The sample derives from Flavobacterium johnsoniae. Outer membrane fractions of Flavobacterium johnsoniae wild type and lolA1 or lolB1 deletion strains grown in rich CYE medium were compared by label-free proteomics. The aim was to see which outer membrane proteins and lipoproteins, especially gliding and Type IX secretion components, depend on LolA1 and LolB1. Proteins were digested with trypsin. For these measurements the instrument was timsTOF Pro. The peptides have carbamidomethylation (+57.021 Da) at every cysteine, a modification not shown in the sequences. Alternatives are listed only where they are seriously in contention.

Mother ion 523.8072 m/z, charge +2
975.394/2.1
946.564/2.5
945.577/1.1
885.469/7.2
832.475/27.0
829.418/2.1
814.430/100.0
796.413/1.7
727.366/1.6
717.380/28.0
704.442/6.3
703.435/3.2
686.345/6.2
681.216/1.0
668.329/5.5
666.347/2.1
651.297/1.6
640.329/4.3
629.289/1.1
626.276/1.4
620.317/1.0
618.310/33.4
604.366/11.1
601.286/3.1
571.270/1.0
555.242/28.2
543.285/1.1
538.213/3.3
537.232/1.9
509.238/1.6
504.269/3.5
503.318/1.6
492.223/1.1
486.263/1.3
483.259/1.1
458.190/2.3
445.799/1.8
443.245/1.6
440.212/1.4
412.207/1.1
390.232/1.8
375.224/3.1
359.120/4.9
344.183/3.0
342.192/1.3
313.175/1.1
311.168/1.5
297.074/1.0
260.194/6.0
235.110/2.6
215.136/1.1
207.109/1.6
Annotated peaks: 832.475 [y7] | 604.366 [y5] | 703.435 [y6] | 344.183 [b3] | 390.232 [y3] | 443.245 [b4] | 503.318 [y4] | 945.577 [y8] | 215.136 [b2]
Peptide call: TIEVTIKDK
Assignment confidence: 99%
Other contenders: none
Molecular formula: C46H83N11O16
Theoretical neutral mass: 1045.6019 Da
Mass error: -2.0 ppm
Matched intensity: 15%
Backbone bonds with an ion: 6 of 8
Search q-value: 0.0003
Observed mass: 1045.600 Da
Order not shown by the fragments: K7-K9
Probably co-isolated: YAPVNEDIK (2+), giving 260.194 [y2] | 375.224 [y3] | 504.269 [y4] | 618.310 [y5] | 717.380 [y6] | 814.430 [y7] | 885.469 [y8]